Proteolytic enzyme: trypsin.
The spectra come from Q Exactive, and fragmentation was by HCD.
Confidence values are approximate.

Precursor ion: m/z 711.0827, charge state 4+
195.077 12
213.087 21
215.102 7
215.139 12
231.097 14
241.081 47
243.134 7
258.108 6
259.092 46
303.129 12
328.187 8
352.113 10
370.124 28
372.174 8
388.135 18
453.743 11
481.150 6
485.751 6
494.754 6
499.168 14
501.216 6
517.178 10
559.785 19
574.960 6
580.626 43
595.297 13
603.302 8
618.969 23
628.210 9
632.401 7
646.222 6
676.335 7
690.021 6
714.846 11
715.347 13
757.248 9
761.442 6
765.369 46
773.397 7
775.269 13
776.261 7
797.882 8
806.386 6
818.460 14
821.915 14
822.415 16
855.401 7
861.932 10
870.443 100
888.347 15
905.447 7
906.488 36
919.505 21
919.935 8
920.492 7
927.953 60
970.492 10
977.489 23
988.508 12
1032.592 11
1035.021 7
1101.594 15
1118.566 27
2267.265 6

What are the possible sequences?
EEEEEELVDPLTTVREHC[Carbamidomethyl]EQLEK, 99%

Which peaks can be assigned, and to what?
m/z 213.087: internal-DP
m/z 215.102: internal-VD
m/z 215.139: internal-LT
m/z 231.097: a(2)
m/z 241.081: b(2)-H2O
m/z 243.134: internal-EL
m/z 258.108: internal-EQ
m/z 259.092: b(2)
m/z 328.187: internal-LVD
m/z 370.124: b(3)-H2O
m/z 372.174: internal-EEL
m/z 388.135: b(3)
m/z 499.168: b(4)-H2O
m/z 501.216: internal-EEEL
m/z 517.178: b(4)
m/z 580.626: y(14) 3+
m/z 618.969: y(15) 3+
m/z 628.210: b(5)-H2O
m/z 646.222: b(5)
m/z 714.846: y(11) 2+
m/z 715.347: y(11) 2+ isotope
m/z 757.248: b(6)-H2O
m/z 765.369: y(12) 2+
m/z 775.269: b(6)
m/z 821.915: y(13) 2+
m/z 822.415: y(13) 2+ isotope
m/z 861.932: y(14)-NH3 2+
m/z 870.443: y(14) 2+
m/z 888.347: b(7)
m/z 927.953: y(15) 2+
m/z 977.489: y(16) 2+